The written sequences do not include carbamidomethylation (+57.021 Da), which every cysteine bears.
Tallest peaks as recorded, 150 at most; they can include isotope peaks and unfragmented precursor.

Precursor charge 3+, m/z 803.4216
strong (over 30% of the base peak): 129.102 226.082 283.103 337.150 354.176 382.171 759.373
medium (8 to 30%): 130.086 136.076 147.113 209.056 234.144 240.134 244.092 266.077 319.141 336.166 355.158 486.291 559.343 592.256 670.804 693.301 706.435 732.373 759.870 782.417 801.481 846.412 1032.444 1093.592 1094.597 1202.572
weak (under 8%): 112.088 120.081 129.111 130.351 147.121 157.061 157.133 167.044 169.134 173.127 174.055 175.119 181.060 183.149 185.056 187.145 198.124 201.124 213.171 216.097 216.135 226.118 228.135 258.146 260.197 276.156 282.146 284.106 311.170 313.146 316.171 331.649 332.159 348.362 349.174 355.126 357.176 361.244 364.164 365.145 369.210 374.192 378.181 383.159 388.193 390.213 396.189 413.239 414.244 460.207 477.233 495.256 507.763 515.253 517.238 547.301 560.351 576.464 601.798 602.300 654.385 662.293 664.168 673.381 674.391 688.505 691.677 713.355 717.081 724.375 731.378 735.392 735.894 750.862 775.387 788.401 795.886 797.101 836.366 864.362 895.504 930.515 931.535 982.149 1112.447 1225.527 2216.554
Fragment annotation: 147.11 [y1 +K], 260.20 [y2 +I], 361.24 [y3 +T], 559.34 [y5 +PT], 673.38 [y6 +N], 801.48 [y7 +K], 930.52 [y8 +E], 1093.59 [y9 +Y], 547.30 [y9 2+], 216.14 [b2 +KS], 515.25 [b5 +NGQ], 662.29 [b6 +M(+15.99)], 331.65 [b6 2+], 775.39 [b7 +L], 388.19 [b7 2+], 846.41 [b8 +A], 1202.57 [b11 +INE], 601.80 [b11 2+], 129.10 [y1-H2O], 130.09 [y1-NH3], 198.12 [b2-H2O], 313.15 [b3-NH3], 782.42 [b8-CH4SO], 895.50 [b9-CH4SO], 795.89 [b14-NH3 2+], 357.18 [int. INE], 413.24 [int. PTTI], 136.08 [Imm-Y], 560.35 [y5 isotope], 602.30 [b11 2+ isotope], 1094.60 [y9 isotope]
Interpretation: KSNGQM(+15.99)LAINEIYEKNPTTIK
Reliability: near certain
Modified residues: oxidation on M6
Precursor mass error: +0.5 ppm
Matched intensity: 29%
Bond coverage: 14 of 20
Precursor neutral mass: 2407.243 Da
Residues whose order the peaks leave open: K1-S2, N3-Q5, I9-E11, P17-T18

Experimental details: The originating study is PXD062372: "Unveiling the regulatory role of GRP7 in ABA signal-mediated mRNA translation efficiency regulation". Derived from Arabidopsis thaliana. Sample details: material: seedlings, 3 days old; strain: Col-0; genotype: pACTIN2::FLAG-eL18y transgenic; extract: anti-FLAG immunoprecipitate; method: in-gel digest, nanoLC-MS/MS Q Exactive. Enzyme: trypsin. These are HCD spectra.